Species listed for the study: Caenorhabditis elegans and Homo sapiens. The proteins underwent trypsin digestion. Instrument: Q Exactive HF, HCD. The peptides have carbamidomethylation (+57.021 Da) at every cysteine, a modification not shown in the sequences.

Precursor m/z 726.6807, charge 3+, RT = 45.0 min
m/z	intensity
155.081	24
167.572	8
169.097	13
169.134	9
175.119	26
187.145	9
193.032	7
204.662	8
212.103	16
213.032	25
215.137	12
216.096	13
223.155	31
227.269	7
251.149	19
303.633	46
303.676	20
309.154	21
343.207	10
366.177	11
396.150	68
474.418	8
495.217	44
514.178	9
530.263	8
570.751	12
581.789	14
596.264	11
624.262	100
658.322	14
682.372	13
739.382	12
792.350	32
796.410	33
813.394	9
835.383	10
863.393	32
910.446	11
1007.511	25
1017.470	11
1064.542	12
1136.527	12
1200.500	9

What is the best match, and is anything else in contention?
(ac)-SEHVEPAAPGPGPNGGGGGPAPAR
Confidence: 0.99
Not ruled out: nothing close

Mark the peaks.
155.081,internal PG
169.097,internal PA
175.119,y1
212.103,internal PN
303.633,b5-H2O++
309.154,internal PGPG
343.207,y3
366.177,internal EHV
396.150,b3
495.217,b4
596.264,a5
624.262,b5
658.322,y16++
682.372,y8
739.382,y9
792.350,b7
796.410,y10
863.393,b8
910.446,y11
1007.511,y12
1017.470,b10
1064.542,y13

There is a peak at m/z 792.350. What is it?
The peak at m/z 792.350 is b7: the first 7 residues (SEHVEPA), charge 1+.

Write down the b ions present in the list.
b3, b4, b5, b7, b8 and b10.